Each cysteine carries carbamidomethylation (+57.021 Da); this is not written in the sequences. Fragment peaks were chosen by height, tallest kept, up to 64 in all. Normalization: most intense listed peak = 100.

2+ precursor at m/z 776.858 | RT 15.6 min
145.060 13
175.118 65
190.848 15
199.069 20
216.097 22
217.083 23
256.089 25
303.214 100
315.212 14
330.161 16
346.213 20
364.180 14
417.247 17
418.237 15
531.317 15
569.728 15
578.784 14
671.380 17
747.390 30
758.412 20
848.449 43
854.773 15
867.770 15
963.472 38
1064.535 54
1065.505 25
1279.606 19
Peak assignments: 175.118: y1 +R, 303.214: y2 +K, 418.237: y3 +D, 531.317: y4 +L, 747.390: y6 +SE, 848.449: y7 +T, 963.472: y8 +D, 1064.535: y9 +T, 1279.606: y11 +SQ, 145.060: b2 +GS, 256.089: b3-H2O, 199.069: int(SE-H2O), 216.097: int(SQ), 217.083: int(SE)
Likeliest peptide: GSESQTDTSELDKR
Match probability: 99%
Lower-ranked matches: none
PTMs: none
Chemical formula: C60H101N19O29
Cleavages seen: 10 of 13
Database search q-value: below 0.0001
Protein match: Uncharacterized oxidoreductase Rv1543 (Rv1543, P9WGS1)
Location: 315-328
Species: Mycobacterium tuberculosis
Observed mass: 1551.701 Da
Residues whose order the peaks leave open: G1-S2, S4-Q5, S9-E10

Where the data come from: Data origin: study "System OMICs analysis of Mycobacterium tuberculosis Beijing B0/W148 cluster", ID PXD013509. The sample comes from Mycobacterium tuberculosis. Conditions of this sample: material: cells; medium: Middlebrook 7H9 with OADC; extract: whole-cell lysate, in-gel trypsin digest. Digestion of the proteins employed trypsin. Instrument: Q Exactive.